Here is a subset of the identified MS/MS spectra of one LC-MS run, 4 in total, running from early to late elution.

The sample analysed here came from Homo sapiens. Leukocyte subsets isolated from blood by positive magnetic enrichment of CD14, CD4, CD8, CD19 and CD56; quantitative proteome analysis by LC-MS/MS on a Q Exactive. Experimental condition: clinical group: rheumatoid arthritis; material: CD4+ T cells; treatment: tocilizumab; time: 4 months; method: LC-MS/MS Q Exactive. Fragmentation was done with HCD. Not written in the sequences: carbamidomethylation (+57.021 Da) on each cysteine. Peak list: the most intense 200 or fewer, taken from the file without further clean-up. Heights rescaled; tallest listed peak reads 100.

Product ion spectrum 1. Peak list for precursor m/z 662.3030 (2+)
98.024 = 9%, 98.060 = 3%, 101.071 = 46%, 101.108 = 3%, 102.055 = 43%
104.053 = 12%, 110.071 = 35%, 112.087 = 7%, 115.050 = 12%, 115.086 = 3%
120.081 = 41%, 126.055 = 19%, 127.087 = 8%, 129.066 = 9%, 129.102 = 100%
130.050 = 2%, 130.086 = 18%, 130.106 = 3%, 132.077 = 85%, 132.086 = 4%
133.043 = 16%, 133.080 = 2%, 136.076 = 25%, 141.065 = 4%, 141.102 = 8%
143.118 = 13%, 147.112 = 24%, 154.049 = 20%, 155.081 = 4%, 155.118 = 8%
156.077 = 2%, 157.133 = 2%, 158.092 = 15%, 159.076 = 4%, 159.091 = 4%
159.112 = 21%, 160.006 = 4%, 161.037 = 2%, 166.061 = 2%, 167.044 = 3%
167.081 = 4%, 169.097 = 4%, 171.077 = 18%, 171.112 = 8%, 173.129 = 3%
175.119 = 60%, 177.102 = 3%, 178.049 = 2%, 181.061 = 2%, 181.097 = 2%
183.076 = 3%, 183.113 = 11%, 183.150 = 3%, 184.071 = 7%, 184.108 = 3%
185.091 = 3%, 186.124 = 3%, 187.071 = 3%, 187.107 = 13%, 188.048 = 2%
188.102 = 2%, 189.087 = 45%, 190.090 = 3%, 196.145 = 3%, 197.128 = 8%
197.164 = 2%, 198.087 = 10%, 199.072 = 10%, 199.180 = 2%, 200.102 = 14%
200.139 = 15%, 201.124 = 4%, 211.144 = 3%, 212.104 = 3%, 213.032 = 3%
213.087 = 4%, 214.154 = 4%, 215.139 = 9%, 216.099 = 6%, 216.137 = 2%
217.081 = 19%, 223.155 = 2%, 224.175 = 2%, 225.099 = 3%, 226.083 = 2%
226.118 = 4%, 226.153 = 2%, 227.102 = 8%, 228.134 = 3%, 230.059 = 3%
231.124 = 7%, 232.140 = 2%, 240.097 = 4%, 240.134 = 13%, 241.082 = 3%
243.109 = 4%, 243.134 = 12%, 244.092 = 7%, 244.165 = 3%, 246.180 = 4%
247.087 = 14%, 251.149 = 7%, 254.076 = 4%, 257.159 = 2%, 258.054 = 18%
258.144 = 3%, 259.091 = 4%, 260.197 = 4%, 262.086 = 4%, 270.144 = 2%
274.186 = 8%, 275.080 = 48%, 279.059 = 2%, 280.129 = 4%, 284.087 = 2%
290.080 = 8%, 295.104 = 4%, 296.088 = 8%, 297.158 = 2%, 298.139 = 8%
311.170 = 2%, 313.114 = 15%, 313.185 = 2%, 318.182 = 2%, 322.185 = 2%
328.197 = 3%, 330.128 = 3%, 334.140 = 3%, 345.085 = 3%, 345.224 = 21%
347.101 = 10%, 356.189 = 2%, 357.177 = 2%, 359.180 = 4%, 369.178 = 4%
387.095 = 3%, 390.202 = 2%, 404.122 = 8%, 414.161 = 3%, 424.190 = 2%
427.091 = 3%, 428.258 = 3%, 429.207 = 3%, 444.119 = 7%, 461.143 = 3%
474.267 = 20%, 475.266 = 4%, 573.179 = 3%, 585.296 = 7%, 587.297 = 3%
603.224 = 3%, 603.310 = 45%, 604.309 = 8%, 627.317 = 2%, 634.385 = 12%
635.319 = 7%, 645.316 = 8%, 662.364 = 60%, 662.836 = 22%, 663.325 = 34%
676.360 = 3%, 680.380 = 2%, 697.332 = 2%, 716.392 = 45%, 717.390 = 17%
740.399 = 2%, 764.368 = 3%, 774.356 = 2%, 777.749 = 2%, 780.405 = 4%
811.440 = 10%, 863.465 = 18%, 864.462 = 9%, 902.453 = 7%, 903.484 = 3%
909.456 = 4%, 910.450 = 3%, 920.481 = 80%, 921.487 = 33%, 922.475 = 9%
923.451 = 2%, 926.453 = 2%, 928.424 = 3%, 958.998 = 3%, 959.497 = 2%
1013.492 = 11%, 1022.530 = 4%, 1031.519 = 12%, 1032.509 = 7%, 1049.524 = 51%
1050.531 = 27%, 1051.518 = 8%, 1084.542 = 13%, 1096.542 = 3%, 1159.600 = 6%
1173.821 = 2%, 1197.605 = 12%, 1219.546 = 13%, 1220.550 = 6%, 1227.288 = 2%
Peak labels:
y(1) +R	175.119
y(2) +V	274.186
y(3) +A	345.224
y(4) +E	474.267
y(5) +E	603.310
y(6) +I	716.392
y(7) +F	863.465
y(8) +G	920.481
y(9) +E	1049.524
b(2) +NC	275.080
b(3) +E	404.122
b(4) +G	461.143
y(1)-NH3	158.092
y(2)-NH3	257.159
y(3)-NH3	328.197
y(5)-H2O	585.296
y(9)-H2O	1031.519
b(2)-NH3	258.054
b(3)-NH3	387.095
b(4)-NH3	444.119
a(2)	247.087
internal GFI	318.182
internal EEA	330.128
internal EGF	334.140
internal CEG	347.101
internal FIE	390.202
imm(E)	102.055
imm(R-NH3)	112.087
imm(F)	120.081
imm(C(cam))	133.043
y(4) M+1	475.266
y(5) M+1	604.309
y(6) M+1	717.390
y(7) M+1	864.462
y(8) M+1	921.487
y(9) M+1	1050.531
Assignment: NCEGFIEEAVR
Estimated probability: 99%
Runners-up: none
Molecular formula: C55H86N16O20S
Backbone bonds with an ion: 9 of 10

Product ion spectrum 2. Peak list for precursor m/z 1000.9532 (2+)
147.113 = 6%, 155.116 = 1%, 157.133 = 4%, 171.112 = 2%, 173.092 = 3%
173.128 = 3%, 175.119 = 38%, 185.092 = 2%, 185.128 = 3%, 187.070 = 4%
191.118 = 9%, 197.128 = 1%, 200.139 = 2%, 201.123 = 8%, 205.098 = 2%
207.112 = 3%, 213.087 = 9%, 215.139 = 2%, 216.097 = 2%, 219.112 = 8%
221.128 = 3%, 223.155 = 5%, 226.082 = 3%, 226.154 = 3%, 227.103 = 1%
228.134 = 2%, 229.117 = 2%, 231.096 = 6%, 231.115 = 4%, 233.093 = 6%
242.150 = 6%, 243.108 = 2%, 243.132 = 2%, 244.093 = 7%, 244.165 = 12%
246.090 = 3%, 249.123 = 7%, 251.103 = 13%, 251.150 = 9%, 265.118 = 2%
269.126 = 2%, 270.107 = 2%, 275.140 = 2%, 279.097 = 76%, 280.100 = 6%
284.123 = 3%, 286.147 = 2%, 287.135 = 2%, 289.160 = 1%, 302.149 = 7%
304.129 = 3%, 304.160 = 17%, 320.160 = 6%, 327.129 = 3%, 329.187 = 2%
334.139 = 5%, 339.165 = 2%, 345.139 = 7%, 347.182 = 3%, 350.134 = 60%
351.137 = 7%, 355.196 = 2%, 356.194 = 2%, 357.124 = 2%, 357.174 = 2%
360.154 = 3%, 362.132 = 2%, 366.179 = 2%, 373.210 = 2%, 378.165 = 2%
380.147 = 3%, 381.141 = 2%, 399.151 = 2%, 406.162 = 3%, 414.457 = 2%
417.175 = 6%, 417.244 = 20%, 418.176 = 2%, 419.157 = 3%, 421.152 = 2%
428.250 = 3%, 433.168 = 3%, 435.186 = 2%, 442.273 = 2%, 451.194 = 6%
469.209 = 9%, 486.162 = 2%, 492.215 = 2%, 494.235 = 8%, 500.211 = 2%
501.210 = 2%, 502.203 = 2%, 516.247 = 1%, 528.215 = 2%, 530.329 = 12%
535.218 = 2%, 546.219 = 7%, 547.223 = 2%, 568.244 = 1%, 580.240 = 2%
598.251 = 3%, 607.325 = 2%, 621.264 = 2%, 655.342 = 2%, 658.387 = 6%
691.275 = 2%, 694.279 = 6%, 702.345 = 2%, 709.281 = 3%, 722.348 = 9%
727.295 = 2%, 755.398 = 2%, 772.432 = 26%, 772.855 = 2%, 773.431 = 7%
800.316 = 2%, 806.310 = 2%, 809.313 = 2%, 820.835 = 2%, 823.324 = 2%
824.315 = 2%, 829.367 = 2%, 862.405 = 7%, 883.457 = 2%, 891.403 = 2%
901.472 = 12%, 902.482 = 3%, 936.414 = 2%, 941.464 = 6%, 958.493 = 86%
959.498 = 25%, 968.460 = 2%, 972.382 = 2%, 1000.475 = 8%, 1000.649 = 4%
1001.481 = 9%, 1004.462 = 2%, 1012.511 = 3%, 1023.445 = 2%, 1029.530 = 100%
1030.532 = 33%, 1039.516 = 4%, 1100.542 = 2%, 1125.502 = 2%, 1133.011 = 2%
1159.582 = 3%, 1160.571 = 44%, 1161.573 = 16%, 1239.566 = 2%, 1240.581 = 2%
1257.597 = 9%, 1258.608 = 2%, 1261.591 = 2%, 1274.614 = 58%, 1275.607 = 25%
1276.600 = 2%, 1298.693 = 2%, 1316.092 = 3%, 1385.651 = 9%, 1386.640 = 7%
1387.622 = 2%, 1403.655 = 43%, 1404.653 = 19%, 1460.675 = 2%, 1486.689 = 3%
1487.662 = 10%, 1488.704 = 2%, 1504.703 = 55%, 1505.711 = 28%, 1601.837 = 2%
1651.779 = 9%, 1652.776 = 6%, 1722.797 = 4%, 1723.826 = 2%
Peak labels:
y(1) +R	175.119
y(2) +E	304.160
y(3) +L	417.244
y(4) +L	530.329
y(5) +Q	658.387
y(6) +N	772.432
y(7) +E	901.472
y(8) +G	958.493
y(9) +A	1029.530
y(10) +M	1160.571
y(11) +N	1274.614
y(12) +E	1403.655
y(13) +T	1504.703
y(14) +F	1651.779
y(15) +A	1722.797
b(2) +YD	279.097
b(3) +A	350.134
b(5) +FT	598.251
b(6) +E	727.295
b(8) +NM	972.382
y(2)-H2O	286.147
y(2)-NH3	287.135
y(6)-NH3	755.398
y(7)-H2O	883.457
y(8)-NH3	941.464
y(9)-NH3	1012.511
y(11)-NH3	1257.597
y(12)-H2O	1385.651
y(13)-H2O	1486.689
b(5)-H2O	580.240
b(6)-H2O	709.281
b(7)-H2O	823.324
b(7)-NH3	824.315
a(2)	251.103
internal DA	187.070
internal AF-CO	191.118
internal TE-H2O	213.087
internal LE-CO	215.139
internal EN-CO	216.097
internal AF	219.112
internal FT-CO	221.128
internal EN-H2O	226.082
internal TE	231.096
internal QL	242.150
internal NQ	243.108
internal LE	243.132
internal EN	244.093
internal NM	246.090
internal FT	249.123
internal AFT-H2O	302.149
internal AFT	320.160
internal TEN-H2O	327.129
internal DAF	334.139
internal TEN	345.139
internal NQL	356.194
internal FTE-H2O	360.154
internal FTE	378.165
internal DAFT	435.186
b(2) M+1	280.100
b(3) M+1	351.137
y(6) M+1	773.431
y(7) M+1	902.482
y(8) M+1	959.498
y(9) M+1	1030.532
y(10) M+1	1161.573
y(11)-NH3 M+1	1258.608
y(11) M+1	1275.607
y(11) M+2	1276.600
y(12) M+1	1404.653
y(13) M+1	1505.711
y(14) M+1	1652.776
Assignment: YDAFTENMAGENQLLER
Estimated probability: 99%
Runners-up: none
Molecular formula: C85H129N23O31S
Backbone bonds with an ion: 15 of 16

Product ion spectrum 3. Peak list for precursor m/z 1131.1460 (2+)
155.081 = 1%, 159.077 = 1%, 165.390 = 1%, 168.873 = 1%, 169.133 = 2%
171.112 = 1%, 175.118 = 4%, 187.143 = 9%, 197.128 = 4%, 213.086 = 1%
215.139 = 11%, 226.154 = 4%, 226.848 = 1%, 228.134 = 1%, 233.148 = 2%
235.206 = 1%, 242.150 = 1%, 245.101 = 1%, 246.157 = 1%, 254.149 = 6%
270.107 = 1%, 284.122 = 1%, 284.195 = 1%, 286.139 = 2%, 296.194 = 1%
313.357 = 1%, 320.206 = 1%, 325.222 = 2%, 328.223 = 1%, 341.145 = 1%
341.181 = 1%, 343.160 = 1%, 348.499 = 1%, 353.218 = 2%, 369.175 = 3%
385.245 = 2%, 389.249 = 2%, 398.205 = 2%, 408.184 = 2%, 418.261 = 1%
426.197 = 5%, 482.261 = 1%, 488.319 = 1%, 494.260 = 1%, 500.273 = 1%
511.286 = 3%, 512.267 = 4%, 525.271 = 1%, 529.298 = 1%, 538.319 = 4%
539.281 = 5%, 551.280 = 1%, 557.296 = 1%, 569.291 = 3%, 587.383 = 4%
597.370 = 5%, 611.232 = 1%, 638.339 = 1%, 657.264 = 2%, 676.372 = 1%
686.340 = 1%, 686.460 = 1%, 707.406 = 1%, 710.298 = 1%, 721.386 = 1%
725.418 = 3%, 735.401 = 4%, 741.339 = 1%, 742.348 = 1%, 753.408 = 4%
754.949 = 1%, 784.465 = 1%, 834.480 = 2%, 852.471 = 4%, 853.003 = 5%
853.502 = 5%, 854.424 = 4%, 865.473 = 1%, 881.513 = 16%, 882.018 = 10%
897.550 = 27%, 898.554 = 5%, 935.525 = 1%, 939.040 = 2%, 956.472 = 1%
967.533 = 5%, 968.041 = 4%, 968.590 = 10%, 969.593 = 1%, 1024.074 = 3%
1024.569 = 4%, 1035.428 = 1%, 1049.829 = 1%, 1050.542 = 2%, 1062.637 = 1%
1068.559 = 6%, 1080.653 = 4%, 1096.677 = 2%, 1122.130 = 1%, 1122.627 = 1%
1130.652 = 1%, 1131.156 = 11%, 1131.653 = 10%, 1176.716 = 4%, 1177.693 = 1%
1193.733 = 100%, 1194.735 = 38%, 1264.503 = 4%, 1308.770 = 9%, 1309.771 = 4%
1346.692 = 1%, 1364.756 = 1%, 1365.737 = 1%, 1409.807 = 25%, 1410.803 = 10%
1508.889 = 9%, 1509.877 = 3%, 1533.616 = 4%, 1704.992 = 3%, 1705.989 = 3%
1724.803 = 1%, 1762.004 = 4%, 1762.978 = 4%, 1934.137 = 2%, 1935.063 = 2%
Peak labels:
y(3) +TRL	389.249
y(4) +V	488.319
y(5) +V	587.383
y(6) +V	686.460
y(8) +PN	897.550
y(9) +A	968.590
y(10) +K	1096.677
y(11) +P	1193.733
y(11)²⁺	597.370
y(12) +D	1308.770
y(13) +T	1409.807
y(14) +V	1508.889
y(14)²⁺	754.949
y(16) +PV	1704.992
y(16)²⁺	853.003
y(17) +G	1762.004
y(17)²⁺	881.513
y(18)²⁺ +D	939.040
y(19)²⁺ +G	967.533
y(20)²⁺ +L	1024.074
b(2) +TL	215.139
b(3) +L	328.223
b(4) +G	385.245
b(5) +D	500.273
b(6) +G	557.296
b(8) +PV	753.408
b(9) +V	852.471
b(11) +TD	1068.559
b(14) +PKA	1364.756
y(11)-NH3	1176.716
b(2)-H2O	197.128
b(5)-H2O	482.261
b(6)-H2O	539.281
b(8)-H2O	735.401
b(9)-H2O	834.480
b(10)-H2O	935.525
b(11)-H2O	1050.542
b(13)-H2O²⁺	638.339
a(2)	187.143
a(6)	529.298
a(8)	725.418
parent-H2O²⁺	1122.130
internal GP	155.081
internal LG	171.112
internal DP	213.086
internal PK	226.154
internal GPV	254.149
internal DGP	270.107
internal LLG	284.195
internal LGD	286.139
internal PVV	296.194
internal DPK	341.181
internal LGDG	343.160
internal GPVV	353.218
internal DGPV	369.175
internal PVVTD	512.267
y(16)²⁺ M+1	853.502
y(17)²⁺ M+1	882.018
y(8) M+1	898.554
y(19)²⁺ M+1	968.041
y(9) M+1	969.593
y(20)²⁺ M+1	1024.569
parent-H2O²⁺ M+1	1122.627
y(11) M+1	1194.735
y(12) M+1	1309.771
y(13) M+1	1410.803
y(16) M+1	1705.989
Assignment: TLLGDGPVVTDPKAPNVVVTRL
Estimated probability: 99%
Runners-up: none
Molecular formula: C101H173N27O31
Backbone bonds with an ion: 16 of 21

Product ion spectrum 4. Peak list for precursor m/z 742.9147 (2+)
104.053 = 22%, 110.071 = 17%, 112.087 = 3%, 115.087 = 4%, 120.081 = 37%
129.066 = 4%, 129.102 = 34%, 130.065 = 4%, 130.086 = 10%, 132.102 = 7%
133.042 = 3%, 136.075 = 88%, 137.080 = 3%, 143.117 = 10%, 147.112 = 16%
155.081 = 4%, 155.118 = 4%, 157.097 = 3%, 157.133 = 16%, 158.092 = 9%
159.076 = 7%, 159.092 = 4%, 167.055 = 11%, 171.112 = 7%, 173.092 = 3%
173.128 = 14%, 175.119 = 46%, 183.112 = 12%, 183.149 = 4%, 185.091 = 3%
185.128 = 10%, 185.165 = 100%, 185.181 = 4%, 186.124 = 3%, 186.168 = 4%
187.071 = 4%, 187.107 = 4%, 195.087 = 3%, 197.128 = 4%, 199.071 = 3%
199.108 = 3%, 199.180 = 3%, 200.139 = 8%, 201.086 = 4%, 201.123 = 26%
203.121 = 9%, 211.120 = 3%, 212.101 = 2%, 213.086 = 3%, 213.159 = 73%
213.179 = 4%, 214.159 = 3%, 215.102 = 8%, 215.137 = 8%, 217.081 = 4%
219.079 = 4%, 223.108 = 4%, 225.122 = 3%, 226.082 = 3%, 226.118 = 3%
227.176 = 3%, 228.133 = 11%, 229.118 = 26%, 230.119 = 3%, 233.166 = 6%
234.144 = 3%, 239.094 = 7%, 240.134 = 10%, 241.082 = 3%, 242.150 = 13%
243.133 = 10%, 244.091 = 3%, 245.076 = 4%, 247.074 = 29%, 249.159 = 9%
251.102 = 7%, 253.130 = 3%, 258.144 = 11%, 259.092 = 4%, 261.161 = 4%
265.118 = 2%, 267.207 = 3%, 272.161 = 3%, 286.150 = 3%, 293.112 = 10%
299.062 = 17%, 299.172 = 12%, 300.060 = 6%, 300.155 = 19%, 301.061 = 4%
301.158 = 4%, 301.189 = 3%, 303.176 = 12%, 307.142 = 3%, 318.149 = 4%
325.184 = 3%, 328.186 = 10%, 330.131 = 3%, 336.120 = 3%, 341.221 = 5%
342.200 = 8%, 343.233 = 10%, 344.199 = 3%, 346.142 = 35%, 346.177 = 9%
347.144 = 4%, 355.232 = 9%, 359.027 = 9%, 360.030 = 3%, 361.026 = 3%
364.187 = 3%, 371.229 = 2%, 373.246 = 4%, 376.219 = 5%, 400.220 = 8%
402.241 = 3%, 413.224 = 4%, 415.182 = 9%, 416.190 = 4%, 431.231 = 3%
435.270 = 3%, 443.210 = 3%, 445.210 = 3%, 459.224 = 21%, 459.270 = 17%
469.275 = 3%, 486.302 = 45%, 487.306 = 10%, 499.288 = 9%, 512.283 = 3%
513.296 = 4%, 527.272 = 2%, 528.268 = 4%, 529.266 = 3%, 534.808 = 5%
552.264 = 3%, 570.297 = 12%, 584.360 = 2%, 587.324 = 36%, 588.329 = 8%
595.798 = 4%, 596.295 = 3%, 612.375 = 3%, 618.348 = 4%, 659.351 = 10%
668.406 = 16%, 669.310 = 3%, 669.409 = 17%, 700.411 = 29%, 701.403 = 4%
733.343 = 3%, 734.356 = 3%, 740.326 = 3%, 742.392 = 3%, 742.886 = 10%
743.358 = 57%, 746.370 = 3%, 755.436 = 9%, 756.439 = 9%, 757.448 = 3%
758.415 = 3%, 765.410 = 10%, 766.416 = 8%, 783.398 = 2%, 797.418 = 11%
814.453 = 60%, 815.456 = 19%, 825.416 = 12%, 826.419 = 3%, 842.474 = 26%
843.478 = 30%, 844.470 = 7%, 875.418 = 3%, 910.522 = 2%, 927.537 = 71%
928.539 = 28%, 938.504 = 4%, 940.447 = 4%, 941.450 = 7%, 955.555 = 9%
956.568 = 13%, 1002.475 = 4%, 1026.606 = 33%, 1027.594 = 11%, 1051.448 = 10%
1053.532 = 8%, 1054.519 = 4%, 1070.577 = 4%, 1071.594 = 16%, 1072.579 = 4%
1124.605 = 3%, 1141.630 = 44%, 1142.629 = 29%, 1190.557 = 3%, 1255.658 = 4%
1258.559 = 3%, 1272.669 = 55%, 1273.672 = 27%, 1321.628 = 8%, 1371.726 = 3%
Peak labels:
y(1) +R	175.119
y(2) +Q	303.176
y(3) +V	402.241
y(4) +G	459.270
y(5) +Q	587.324
y(6) +I	700.411
y(7) +N	814.453
y(8) +L	927.537
y(9) +V	1026.606
y(10) +D	1141.630
y(11) +M	1272.669
y(12) +V	1371.726
b(2) +LV	213.159
b(3) +M	344.199
b(4) +D	459.224
y(1)-NH3	158.092
y(2)-NH3	286.150
y(5)-NH3	570.297
y(7)-NH3	797.418
y(10)-NH3	1124.605
a(2)	185.165
a(4)	431.231
internal IQG	299.172
internal DVL	328.186
internal VMD	346.142
internal VMDV	445.210
internal LNIQ	469.275
imm(M)	104.053
imm(R-NH3)	112.087
a(2) M+1	186.168
internal VMD M+1	347.144
y(5) M+1	588.329
y(7) M+1	815.456
y(8) M+1	928.539
y(10) M+1	1142.629
y(11) M+1	1273.672
Assignment: LVMDVLNIQGVQR
Estimated probability: 99%
Runners-up: none
Molecular formula: C64H113N19O19S
Backbone bonds with an ion: 12 of 12